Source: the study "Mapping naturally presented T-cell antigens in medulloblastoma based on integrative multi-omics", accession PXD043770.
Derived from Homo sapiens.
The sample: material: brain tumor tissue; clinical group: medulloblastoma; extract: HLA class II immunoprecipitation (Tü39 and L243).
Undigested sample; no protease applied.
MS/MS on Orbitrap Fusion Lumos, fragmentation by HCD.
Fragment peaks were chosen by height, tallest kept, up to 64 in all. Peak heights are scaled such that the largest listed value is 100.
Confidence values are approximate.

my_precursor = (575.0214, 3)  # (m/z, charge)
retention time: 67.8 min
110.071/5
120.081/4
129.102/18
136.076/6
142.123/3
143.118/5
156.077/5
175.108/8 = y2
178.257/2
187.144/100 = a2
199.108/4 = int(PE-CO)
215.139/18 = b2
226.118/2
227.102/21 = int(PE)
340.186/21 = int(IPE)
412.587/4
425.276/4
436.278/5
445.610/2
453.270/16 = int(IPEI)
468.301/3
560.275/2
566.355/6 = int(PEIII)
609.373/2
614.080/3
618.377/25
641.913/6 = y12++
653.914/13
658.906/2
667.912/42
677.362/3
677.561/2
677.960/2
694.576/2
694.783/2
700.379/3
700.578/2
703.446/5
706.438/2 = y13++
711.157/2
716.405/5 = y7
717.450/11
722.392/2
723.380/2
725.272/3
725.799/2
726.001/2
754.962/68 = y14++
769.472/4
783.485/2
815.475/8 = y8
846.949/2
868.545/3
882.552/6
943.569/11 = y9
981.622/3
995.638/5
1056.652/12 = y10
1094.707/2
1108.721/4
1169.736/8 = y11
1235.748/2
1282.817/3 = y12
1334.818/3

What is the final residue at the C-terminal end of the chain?
G, glycine.

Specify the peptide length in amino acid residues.
The peptide has 16 residues.

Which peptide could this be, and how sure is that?
TIPEIIIKVRGTQVVG (0.99)

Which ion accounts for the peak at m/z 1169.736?
The peak at m/z 1169.736 is assigned to y11, which represents the last 11 residues (IIKVRGTQVVG), charge 1+.